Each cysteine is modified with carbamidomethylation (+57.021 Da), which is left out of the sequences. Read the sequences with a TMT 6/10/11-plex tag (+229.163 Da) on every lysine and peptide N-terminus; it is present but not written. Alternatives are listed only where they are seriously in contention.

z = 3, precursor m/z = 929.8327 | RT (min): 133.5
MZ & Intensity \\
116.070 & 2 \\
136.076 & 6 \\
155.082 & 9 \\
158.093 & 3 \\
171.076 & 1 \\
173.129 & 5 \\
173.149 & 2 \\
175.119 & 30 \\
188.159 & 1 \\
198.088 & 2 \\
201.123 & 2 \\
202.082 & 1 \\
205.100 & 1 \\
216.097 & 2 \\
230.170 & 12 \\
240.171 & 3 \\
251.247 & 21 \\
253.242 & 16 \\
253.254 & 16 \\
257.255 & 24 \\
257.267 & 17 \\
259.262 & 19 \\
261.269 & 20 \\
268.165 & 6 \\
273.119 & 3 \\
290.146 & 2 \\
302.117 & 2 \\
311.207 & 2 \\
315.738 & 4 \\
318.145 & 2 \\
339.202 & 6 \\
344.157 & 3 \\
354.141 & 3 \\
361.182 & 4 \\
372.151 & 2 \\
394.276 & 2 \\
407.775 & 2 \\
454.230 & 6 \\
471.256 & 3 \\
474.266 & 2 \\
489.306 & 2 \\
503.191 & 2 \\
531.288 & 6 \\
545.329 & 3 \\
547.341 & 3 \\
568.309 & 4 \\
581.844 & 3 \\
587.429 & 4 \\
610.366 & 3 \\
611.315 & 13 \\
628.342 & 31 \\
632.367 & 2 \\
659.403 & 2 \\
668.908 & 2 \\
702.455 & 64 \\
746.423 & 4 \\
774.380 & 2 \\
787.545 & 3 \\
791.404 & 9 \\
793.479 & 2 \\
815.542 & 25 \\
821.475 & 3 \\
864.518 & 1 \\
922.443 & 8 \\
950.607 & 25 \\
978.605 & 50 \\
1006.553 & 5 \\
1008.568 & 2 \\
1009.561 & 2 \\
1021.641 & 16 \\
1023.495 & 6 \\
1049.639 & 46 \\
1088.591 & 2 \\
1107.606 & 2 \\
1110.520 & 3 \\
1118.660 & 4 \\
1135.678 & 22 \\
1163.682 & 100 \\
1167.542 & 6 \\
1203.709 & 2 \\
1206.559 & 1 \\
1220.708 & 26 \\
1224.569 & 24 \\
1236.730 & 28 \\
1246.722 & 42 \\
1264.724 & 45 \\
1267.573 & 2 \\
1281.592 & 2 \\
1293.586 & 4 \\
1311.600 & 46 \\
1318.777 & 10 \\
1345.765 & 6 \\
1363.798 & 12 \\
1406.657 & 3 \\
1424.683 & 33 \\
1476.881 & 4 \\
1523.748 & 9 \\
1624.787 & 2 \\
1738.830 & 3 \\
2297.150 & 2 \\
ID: KDLYANTVLSGGSTMYPGIADR
Chance of being right: 99%
Other candidates: none
Chemical formula: C117[13C]8H201N29[15N]2O38S
Theoretical neutral mass: 2786.4679 Da
Precursor error: +3.0 ppm
Neutral mass: 2786.476 Da
Stretches of unproven order: none
Fragment ions: {"175.119": "y1+", "290.146": "y2+", "361.182": "y3+", "474.266": "y4+", "531.288": "y5+", "628.342": "y6+", "791.404": "y7+", "922.443": "y8+", "1023.495": "y9+", "1110.520": "y10+", "1167.542": "y11+", "1224.569": "y12+", "1311.600": "y13+", "1424.683": "y14+", "1523.748": "y15+", "1624.787": "y16+", "1738.830": "y17+", "587.429": "b1+", "702.455": "b2+", "815.542": "b3+", "978.605": "b4+", "1049.639": "b5+", "1163.682": "b6+", "1264.724": "b7+", "1363.798": "b8+", "1476.881": "b9+", "158.093": "y1-NH3+", "273.119": "y2-NH3+", "344.157": "y3-NH3+", "611.315": "y6-NH3+", "774.380": "y7-NH3+", "1206.559": "y12-H2O+", "1293.586": "y13-H2O+", "1246.722": "b7-H2O+", "787.545": "a3+", "950.607": "a4+", "1021.641": "a5+", "1236.730": "a7+", "155.082": "int(PG)", "173.129": "int(TV-CO)", "198.088": "int(NT-H2O)", "201.123": "int(TV)", "202.082": "int(SGG)", "216.097": "int(NT)", "268.165": "int(PGI)", "318.145": "int(YPG)", "339.202": "int(PGIA)", "454.230": "int(PGIAD)", "136.076": "Imm-Y", "230.170": "cleaved tag"}

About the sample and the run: Species of origin: Mytilus galloprovincialis. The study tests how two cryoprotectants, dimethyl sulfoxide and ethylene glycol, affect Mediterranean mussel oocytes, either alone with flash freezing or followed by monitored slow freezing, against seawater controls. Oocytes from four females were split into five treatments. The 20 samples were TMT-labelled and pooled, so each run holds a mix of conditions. Conditions of this sample: material: oocytes; multiplexed conditions: seawater control, DMSO 1.5 M, ethylene glycol 1.5 M, each cryoprotectant with flash freezing or monitored slow freezing; fraction: 6. The digesting enzyme was trypsin. Mass spectrometer: LTQ Orbitrap Elite.